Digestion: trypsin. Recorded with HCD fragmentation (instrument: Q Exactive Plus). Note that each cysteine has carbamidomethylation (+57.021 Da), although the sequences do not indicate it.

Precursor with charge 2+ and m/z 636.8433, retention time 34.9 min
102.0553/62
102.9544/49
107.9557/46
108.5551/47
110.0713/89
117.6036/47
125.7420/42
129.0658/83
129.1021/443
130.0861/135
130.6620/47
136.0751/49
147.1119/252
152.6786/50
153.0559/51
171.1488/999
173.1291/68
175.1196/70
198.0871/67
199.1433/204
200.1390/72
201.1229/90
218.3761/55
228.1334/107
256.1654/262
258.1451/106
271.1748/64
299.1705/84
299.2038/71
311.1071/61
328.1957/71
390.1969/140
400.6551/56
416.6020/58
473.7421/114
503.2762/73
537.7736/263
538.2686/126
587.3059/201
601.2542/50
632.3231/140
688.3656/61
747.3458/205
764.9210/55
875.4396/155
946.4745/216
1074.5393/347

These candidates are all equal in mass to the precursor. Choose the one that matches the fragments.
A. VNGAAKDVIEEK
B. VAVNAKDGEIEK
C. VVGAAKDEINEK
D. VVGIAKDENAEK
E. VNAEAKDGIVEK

Candidate C: VVGAAKDEINEK. The counts of b and y ions that match are 2 for A, 2 for B, 13 for C, 6 for D and 2 for E.

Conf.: secure
Labelled peaks: 147.1119 [y1], 390.1969 [y3], 503.2762 [y4], 632.3231 [y5], 747.3458 [y6], 875.4396 [y7], 946.4745 [y8], 473.7421 [y8^2], 1074.5393 [y10], 537.7736 [y10^2], 587.3059 [y11^2], 199.1433 [b2], 256.1654 [b3], 129.1021 [y1-H2O], 130.0861 [y1-NH3], 258.1451 [y2-H2O], 171.1488 [a2], 129.0658 [int(GA)], 200.1390 [int(AK)], 228.1334 [int(IN)], 271.1748 [int(AAK)], 299.1705 [int(VGAA)], 328.1957 [int(GAAK)], 102.0553 [E immonium]